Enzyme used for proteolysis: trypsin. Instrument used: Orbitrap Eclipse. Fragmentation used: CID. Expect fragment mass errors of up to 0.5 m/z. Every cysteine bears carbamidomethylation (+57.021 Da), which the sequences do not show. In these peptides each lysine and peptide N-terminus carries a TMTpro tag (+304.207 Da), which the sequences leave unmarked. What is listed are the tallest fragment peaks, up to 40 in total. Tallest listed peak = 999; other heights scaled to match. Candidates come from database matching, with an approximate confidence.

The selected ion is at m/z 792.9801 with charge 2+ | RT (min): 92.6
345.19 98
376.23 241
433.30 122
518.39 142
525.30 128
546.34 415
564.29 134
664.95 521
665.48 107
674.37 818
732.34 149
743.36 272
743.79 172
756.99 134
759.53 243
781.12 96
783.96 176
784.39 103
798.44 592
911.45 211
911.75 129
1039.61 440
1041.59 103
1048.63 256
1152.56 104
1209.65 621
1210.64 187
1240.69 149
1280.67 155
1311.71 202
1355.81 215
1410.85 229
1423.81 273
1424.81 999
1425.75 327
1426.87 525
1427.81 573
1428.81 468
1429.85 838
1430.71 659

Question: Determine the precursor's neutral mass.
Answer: Neutral mass: 1583.946 Da; formula: (m/z − 1.00728) × 2.

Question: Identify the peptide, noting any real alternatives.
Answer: AGLQLPWGIAVR (confident, 99%)

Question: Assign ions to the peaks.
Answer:
674.37,b4
1209.65,y11
798.44,y7
1039.61,y9
546.34,b3
759.53,a5
376.23,b1
1410.85,b11
911.45,y8
1311.71,b10
1210.64,y11 isotope
783.96,parent-H2O++
1240.69,b9
518.39,a3
433.30,b2
1152.56,y10
345.19,y3

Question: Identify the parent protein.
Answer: ABC transporter ATP-binding protein (KY5_7618c, A0A291QMA1), residues 246 to 257.

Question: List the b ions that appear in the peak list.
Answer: b1, b2, b3, b4, b9, b10 and b11.

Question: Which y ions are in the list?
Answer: y3, y7, y8, y9, y10 and y11.

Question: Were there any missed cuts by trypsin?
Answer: Zero.